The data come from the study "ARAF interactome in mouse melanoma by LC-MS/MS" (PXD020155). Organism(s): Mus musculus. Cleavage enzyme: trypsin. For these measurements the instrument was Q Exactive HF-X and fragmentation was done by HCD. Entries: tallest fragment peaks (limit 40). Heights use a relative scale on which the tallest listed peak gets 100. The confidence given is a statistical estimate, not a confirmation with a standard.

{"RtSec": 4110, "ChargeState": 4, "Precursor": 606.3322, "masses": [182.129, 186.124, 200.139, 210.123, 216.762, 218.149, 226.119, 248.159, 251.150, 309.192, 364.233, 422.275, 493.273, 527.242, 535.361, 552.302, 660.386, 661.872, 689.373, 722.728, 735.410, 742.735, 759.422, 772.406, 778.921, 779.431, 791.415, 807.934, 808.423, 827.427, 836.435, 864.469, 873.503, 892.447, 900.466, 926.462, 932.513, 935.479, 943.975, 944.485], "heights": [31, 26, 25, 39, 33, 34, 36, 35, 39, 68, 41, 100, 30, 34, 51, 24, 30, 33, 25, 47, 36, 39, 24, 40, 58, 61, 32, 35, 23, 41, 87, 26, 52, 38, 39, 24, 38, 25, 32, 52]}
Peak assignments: 200.139 is y2-H2O+, 218.149 is y2+, 661.872 is y11++, 735.410 is y12++, 778.921 is y13++, 791.415 is y7+, 807.934 is b14-NH3++, 827.427 is y14-H2O++, 836.435 is y14++, 900.466 is y15++, 935.479 is b9-H2O+, 943.975 is y16++, 944.485 is y16++ M+1
Interpretation: [Gln->pyro-Glu]-QVVILSQDSFYRVLTSEQKAK - 0.90
Modified residues: cyclisation to pyroglutamate on the N-terminus; Bond coverage: 8 of 20; Observed mass: 2421.300 Da; Order not fixed by the main ion series: Q1-L5, Y11-L14, T15-K19, A20-K21